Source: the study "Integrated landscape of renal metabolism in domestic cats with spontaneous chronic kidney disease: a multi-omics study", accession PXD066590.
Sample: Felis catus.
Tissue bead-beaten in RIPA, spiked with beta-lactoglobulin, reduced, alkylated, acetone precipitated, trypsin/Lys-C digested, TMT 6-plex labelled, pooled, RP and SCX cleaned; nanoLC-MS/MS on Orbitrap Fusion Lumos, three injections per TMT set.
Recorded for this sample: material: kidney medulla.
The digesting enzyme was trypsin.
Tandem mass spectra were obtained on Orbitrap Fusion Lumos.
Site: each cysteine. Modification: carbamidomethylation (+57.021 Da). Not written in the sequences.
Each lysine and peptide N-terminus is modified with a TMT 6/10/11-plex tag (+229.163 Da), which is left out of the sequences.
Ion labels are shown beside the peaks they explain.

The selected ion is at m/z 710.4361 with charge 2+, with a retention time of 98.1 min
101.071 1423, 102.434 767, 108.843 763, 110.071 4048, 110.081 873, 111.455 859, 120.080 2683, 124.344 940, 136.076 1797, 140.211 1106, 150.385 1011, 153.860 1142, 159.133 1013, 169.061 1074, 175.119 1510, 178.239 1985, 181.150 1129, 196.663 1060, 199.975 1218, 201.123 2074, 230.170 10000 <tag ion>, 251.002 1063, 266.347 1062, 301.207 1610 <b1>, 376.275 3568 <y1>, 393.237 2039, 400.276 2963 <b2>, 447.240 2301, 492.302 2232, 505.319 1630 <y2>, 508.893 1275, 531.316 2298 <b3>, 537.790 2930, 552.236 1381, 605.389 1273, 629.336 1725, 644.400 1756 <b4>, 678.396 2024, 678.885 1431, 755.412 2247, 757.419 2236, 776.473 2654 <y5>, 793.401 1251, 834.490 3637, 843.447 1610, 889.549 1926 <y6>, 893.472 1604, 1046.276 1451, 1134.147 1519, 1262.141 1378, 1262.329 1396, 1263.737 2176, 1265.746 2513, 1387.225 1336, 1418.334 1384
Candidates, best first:
1. AVMISAIEK, probability 99%
Modifications: only the fixed ones | Formula: C58[13C]8H116N12[15N]2O17S | Theoretical neutral mass: 1418.8573 Da | Mass error: +0.3 ppm | Backbone bonds with an ion: 6 of 8 | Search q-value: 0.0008 | Organism: Felis catus